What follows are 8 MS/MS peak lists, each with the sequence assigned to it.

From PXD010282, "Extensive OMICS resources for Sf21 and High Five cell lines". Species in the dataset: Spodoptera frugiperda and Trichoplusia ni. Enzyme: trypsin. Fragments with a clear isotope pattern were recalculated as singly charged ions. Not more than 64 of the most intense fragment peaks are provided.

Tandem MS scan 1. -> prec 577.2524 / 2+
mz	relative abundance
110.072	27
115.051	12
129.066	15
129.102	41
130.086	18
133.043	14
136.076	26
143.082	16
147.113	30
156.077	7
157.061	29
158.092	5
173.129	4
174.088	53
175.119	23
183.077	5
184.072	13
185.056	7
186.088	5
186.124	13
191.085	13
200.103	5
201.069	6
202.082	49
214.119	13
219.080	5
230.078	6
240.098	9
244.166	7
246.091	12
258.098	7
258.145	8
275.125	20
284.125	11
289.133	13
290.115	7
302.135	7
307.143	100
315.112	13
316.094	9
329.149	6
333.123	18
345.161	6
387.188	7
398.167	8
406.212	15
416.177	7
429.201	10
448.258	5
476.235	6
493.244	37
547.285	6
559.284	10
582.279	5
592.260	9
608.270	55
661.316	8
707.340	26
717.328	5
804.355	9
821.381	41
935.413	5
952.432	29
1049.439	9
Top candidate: NSMNVDSVC(+57.02)K [very strong]
Precursor error: -0.1 ppm
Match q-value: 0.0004
Species: Spodoptera frugiperda
Order not fixed by the main ion series: N1-S2
Peak labels:
307.143: y2
608.270: y5
174.088: a2
202.082: b2
821.381: y7
129.102: y1-H2O
493.244: y4
147.113: y1
952.432: y8
707.340: y6
333.123: b3
130.086: y1-NH3
406.212: y3
133.043: imm C(cam)
191.085: internal SM-CO
315.112: b3-H2O
184.072: b2-H2O
186.124: internal NV-CO
289.133: y2-H2O
214.119: internal NV
246.091: internal MN
284.125: internal VDS-H2O
804.355: y7-NH3
316.094: b3-NH3
185.056: b2-NH3
290.115: y2-NH3
302.135: internal VDS
416.177: internal NVDS
329.149: internal NVD
345.161: internal MNV
201.069: internal SM-H2O
219.080: internal SM

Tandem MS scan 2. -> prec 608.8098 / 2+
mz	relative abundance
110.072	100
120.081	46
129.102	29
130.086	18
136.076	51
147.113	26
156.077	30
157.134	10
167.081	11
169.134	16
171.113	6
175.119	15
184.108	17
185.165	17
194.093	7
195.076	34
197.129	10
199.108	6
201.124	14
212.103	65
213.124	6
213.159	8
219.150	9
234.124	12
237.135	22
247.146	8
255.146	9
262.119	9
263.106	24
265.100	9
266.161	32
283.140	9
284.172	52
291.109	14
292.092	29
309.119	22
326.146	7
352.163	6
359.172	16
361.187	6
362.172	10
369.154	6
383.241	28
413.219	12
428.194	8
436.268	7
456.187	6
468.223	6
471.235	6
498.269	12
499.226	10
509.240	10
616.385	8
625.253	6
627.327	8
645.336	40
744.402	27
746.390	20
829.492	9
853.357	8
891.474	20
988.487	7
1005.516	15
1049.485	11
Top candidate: NPNFVFDVHK [very strong]
Precursor error: +1.1 ppm
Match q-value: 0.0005
Order not fixed by the main ion series: N1-P2
Peak labels:
110.072: imm H
212.103: b2
284.172: y2
120.081: imm F
645.336: y5
195.076: b2-NH3
266.161: y2-H2O
129.102: y1-H2O
383.241: y3
744.402: y6
147.113: y1
237.135: internal VH
309.119: b3-NH3
891.474: y7
130.086: y1-NH3
184.108: a2
359.172: internal PNF
1005.516: y8
234.124: internal NF-CO
498.269: y4
509.240: internal FVFD
362.172: internal VFD
219.150: internal FV-CO
262.119: internal NF
627.327: y5-H2O
247.146: internal FV
326.146: b3
194.093: b2-H2O
988.487: y8-NH3
456.187: b4-NH3
352.163: internal DVH
361.187: internal NFV

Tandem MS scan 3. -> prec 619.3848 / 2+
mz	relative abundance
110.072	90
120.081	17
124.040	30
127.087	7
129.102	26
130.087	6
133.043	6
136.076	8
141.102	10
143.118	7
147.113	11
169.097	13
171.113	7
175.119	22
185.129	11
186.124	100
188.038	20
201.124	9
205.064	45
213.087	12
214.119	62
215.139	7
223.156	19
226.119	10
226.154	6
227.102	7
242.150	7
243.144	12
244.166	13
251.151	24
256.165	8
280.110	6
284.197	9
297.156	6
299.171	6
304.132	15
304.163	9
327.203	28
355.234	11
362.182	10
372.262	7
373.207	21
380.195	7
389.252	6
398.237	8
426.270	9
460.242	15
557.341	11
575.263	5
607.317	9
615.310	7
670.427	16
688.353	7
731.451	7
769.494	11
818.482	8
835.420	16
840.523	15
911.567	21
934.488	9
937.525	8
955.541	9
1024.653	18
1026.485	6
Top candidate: NVLAAVLANKPK [very strong]
Precursor error: -0.3 ppm
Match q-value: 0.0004
Order not fixed by the main ion series: N1-V2, A8-N9
Peak labels:
186.124: a2
214.119: b2
327.203: b3
129.102: y1-H2O
911.567: y9
1024.653: y10
670.427: y6
840.523: y8
244.166: y2
557.341: y5
147.113: y1
769.494: y7
355.234: y3-NH3
284.197: internal VLA
256.165: internal LAA
398.237: b4
372.262: y3
242.150: internal AAV
130.087: y1-NH3
226.154: y2-H2O
299.171: internal LAN

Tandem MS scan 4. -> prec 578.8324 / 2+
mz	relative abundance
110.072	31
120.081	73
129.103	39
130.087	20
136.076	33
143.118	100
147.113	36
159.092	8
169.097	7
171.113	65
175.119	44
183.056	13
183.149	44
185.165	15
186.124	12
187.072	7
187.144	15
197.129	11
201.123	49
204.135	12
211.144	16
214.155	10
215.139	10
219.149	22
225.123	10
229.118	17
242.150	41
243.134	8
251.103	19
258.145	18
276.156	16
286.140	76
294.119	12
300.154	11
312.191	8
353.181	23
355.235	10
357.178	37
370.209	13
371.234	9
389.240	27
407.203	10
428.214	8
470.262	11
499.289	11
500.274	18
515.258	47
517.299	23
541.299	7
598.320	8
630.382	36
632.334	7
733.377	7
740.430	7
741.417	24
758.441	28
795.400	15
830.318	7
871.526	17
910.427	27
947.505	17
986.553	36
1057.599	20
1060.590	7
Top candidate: VADIQLQLEK [very strong]
Precursor error: +0.3 ppm
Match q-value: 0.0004
Order not fixed by the main ion series: none
Peak labels:
143.118: a2
286.140: b3
171.113: b2
201.123: internal DI-CO
242.150: internal IQ
129.103: y1-H2O
357.178: internal DIQ
630.382: y5
147.113: y1
986.553: y8
758.441: y6
389.240: y3
741.417: y6-NH3
517.299: y4
1057.599: y9
130.087: y1-NH3
500.274: y4-NH3
258.145: a3
871.526: y7
229.118: internal DI
276.156: y2
370.209: internal QLQ
300.154: internal ADI
470.262: internal DIQL
499.289: y4-H2O
225.123: internal LE-H2O
214.155: internal IQ-CO
215.139: internal LE-CO
355.235: internal IQL
243.134: internal LE
428.214: internal ADIQ
187.072: internal AD
740.430: y6-H2O

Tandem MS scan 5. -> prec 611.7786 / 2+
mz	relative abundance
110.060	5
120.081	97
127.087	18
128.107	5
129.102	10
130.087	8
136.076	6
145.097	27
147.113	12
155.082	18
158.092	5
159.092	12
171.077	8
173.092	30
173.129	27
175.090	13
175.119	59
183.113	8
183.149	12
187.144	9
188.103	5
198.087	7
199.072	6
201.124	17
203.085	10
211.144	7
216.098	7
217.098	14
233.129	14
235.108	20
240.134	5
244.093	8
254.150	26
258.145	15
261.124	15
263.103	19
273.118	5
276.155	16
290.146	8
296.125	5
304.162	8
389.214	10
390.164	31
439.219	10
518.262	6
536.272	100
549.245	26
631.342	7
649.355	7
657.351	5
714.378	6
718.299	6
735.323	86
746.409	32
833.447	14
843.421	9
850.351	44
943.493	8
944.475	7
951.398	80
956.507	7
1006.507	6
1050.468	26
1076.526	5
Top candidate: ATVTDWC(+57.02)VDR [very strong]
Precursor error: -1.8 ppm
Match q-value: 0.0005
Species: Spodoptera frugiperda
Order not fixed by the main ion series: A1-T2
Peak labels:
735.323: y5
951.398: y7
175.119: y1
850.351: y6
173.092: b2
145.097: a2
173.129: internal TV-CO
254.150: b3-H2O
549.245: y4
1050.468: y8
155.082: b2-H2O
201.124: internal TV
159.092: imm W
389.214: y3
290.146: y2
183.113: internal TV-H2O
718.299: y5-NH3
273.118: y2-NH3
158.092: y1-NH3

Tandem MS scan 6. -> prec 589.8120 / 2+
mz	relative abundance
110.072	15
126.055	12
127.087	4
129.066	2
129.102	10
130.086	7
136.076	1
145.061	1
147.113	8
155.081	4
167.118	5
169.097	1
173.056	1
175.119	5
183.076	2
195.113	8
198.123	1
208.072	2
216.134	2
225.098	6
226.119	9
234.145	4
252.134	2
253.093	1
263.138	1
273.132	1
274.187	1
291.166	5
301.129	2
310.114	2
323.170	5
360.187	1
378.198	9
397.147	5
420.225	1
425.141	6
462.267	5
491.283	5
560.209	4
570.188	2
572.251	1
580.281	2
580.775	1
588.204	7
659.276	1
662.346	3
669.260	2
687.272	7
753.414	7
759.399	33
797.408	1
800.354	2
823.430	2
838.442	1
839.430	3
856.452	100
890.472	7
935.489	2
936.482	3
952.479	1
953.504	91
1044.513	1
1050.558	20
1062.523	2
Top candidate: AGPPPPAETVSR [very strong]
Precursor error: +0.3 ppm
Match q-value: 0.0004
Order not fixed by the main ion series: A1-G2, A7-E8, T9-S11
Peak labels:
856.452: y8
953.504: y9
759.399: y7
1050.558: y10
226.119: b3
195.113: internal PP
175.119: y1
167.118: internal PP-CO
323.170: b4
462.267: y4
155.081: internal GP
127.087: internal GP-CO
662.346: y6
936.482: y9-NH3
839.430: y8-NH3
252.134: internal GPP
129.066: b2
935.489: y9-H2O
838.442: y8-H2O
198.123: a3
169.097: internal PA
420.225: b5

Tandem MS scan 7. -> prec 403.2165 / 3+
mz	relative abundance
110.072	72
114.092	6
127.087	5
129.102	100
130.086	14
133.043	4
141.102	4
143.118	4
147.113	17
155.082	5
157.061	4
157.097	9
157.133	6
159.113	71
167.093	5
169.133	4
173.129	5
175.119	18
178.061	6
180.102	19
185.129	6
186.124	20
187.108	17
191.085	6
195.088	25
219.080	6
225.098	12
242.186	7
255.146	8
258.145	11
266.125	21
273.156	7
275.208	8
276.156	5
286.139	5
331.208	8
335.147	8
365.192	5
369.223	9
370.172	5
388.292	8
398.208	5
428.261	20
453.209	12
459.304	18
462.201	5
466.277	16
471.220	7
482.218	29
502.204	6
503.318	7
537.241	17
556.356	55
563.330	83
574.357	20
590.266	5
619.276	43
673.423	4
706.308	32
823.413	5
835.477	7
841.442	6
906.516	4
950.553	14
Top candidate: M(+15.99)AGSATVADLKK [strong]
Precursor error: -0.1 ppm
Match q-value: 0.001
Order not fixed by the main ion series: M1-A2, G3-T6
Peak labels:
129.102: y1-H2O
574.357: y5
147.113: y1
130.086: y1-NH3
388.292: y3
275.208: y2
503.318: y4
471.220: b6-CH4SO
219.080: b2
191.085: a2
370.172: b5-CH4SO
155.082: b2-CH4SO
673.423: y6

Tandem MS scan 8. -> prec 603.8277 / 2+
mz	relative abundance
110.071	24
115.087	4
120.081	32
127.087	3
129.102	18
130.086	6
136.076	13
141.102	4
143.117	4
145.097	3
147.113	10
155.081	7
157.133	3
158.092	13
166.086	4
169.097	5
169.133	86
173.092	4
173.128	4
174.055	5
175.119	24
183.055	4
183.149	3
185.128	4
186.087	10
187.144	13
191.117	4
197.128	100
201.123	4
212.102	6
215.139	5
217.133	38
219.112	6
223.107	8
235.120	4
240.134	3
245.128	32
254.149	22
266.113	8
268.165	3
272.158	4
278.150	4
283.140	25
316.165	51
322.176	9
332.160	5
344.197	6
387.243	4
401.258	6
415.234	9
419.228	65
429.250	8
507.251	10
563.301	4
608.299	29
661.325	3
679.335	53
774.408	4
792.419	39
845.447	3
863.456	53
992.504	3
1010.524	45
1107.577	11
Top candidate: VPFALATSSSAR [very strong]
Precursor error: +0.3 ppm
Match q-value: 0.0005
Species: Spodoptera frugiperda
Order not fixed by the main ion series: S8-A11
Peak labels:
197.128: b2
169.133: a2
863.456: y9
679.335: y7
316.165: y3-NH3
1010.524: y10
792.419: y8
217.133: internal PF-CO
245.128: internal PF
120.081: imm F
608.299: y6
175.119: y1
158.092: y1-NH3
1107.577: y11
507.251: y5
415.234: b4
429.250: internal PFAL
155.081: internal AT-H2O
219.112: internal FA
344.197: b3
191.117: internal FA-CO
774.408: y8-H2O
185.128: internal AL
173.092: internal AT
845.447: y9-H2O
157.133: internal AL-CO
145.097: internal AT-CO
661.325: y7-H2O